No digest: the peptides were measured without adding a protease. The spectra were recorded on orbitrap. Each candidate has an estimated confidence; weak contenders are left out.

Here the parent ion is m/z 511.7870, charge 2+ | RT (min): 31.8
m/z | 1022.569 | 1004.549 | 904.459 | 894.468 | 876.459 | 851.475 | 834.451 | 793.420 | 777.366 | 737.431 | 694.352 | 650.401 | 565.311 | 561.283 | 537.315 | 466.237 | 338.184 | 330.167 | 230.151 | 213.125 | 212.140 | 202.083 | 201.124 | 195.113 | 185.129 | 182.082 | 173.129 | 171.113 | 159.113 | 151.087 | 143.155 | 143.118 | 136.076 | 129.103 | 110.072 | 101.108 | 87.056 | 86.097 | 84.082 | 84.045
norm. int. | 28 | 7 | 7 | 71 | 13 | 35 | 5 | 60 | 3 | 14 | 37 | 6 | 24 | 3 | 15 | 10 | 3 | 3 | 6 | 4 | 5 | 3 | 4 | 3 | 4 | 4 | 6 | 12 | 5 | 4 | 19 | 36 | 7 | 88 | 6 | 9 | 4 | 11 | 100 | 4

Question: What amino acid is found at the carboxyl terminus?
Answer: That is tyrosine (Y).

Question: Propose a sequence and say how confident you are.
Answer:
1. KTVEVGRAY | very high

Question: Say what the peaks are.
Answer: 84.045 E-H2O immonium, 84.082 K-NH3 immonium, 101.108 a(1), 136.076 Y immonium, 182.082 y(1), 212.140 b(2)-H2O, 213.125 b(2)-NH3, 230.151 b(2), 330.167 int TVE, 466.237 y(4), 565.311 y(5), 694.352 y(6), 793.420 y(7), 876.459 y(8)-H2O, 894.468 y(8), 1022.569 prec

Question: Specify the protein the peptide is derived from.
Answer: Eukaryotic peptide chain release factor GTP-binding subunit ERF3B (GSPT2, Q8IYD1), residues 267 to 275; it is shared, with other genes numbering 1.

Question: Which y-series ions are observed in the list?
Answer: y1, y4, y5, y6, y7 and y8.